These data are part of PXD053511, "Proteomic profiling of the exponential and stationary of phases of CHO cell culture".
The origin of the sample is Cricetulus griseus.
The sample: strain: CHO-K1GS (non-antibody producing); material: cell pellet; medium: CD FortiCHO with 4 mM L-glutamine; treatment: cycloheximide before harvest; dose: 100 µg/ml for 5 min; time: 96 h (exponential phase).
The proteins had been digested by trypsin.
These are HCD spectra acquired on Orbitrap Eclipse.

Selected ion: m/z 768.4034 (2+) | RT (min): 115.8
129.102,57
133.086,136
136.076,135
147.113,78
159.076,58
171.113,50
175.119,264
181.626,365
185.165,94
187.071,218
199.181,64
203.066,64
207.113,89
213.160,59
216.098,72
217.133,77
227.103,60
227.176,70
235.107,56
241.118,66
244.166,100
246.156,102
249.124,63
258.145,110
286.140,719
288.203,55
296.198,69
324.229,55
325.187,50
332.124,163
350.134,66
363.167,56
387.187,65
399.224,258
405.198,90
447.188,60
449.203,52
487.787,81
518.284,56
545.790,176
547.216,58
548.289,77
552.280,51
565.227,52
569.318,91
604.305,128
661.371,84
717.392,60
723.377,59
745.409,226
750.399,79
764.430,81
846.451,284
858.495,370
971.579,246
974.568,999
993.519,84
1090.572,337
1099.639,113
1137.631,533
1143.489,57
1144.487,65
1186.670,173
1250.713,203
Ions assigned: {"y1 +K": 147.113, "y3 +EE": 405.198, "y4 +L": 518.284, "y6 +NL": 745.409, "y7 +I": 858.495, "y8 +L": 971.579, "y9 +Q": 1099.639, "y10 +S": 1186.670, "b2 +DS": 203.066, "b3 +F": 350.134, "b5 +SQ": 565.227, "y1-H2O": 129.102, "y2-H2O": 258.145, "y3-H2O": 387.187, "b3-H2O": 332.124, "b5-H2O": 547.216, "internal FSQ": 363.167}
Proposed sequence: DSFSQLINLLEEK 99%
Elemental formula: C68H110N16O24 | Mass error: +2.8 ppm | Share of listed intensity explained: 22% | Cleavages seen: 9 of 12 | Observed mass: 1534.792 Da | Residues the ladder does not order: D1-S2, N8-L9